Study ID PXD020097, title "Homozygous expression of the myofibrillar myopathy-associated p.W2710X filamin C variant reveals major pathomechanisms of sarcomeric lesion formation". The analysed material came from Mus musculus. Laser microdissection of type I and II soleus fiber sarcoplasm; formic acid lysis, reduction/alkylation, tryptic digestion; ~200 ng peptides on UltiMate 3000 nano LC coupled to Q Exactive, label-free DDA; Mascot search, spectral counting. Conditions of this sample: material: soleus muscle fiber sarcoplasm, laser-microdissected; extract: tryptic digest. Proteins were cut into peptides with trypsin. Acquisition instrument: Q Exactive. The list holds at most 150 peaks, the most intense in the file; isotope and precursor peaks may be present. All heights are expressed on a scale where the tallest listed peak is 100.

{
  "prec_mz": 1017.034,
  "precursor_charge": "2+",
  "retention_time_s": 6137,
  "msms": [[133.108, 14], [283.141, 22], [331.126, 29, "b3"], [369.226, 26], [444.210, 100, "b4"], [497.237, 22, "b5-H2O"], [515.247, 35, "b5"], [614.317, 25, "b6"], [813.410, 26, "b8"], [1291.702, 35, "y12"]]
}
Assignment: (cam)-SGELAVQALDQFATVVEAK
Estimated confidence: 40%
Precursor neutral mass: 2032.053 Da